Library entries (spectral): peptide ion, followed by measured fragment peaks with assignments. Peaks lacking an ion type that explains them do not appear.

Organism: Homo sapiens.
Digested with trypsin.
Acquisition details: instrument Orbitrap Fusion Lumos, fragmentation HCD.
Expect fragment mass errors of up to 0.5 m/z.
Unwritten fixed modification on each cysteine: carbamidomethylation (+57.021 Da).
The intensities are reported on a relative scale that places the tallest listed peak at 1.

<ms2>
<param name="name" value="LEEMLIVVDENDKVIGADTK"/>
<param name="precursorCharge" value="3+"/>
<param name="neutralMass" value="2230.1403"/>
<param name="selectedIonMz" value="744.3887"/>
<mass_to_charge>215.2 243.2 248.1 372.2 491.3 503.2 604.3 653.0 702.2 751.7 808.6 831.5 865.5 930.7 1304.6 1403.6 1404.7 1502.7</mass_to_charge>
<h>1.00 0.95 0.59 0.75 0.41 0.31 0.29 0.25 0.25 0.41 0.57 0.23 0.32 0.36 0.42 0.39 0.30 0.22</h>
<assignment>"a2" "b2" "y2" "b3" "y5" "b4" "y6" "y12^2" "y13^2" "y14^2" "y15^2" "y8" "y16^2" "y17^2" "y12" "y13" "y13 M+1" "y14"</assignment>
</ms2>
Confidence: very high

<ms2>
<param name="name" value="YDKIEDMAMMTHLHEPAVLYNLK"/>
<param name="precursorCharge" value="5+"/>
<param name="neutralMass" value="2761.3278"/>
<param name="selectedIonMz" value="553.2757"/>
<mass_to_charge>260.2 325.9 357.2 374.2 459.5 520.3 537.3 538.3 616.2 648.6 650.4 651.4 672.2 749.4 750.4 764.3 820.4 833.7 859.0 917.5 918.5 923.6 966.4 1007.8</mass_to_charge>
<h>0.21 0.12 0.16 0.32 0.31 0.19 0.91 0.26 0.23 0.43 1.00 0.40 0.28 0.51 0.24 0.24 0.16 0.15 0.17 0.25 0.16 0.29 0.16 0.13</h>
<assignment>"y2" "y5^2" "y3-NH3" "y3" "y8^2" "b4" "y4" "y4 M+1" "b15^3" "b16^3 or y11^2" "y5" "y5 M+1" "b17^3" "y6" "y6 M+1" "b6" "y7" "y14^2" "b14^2" "y8" "y8 M+1" "b15^2" "b8" "b17^2"</assignment>
</ms2>
Confidence: high
Could also be: FDKIEDM[+15.9949]AMMTHLHEPAVLYNLK, very low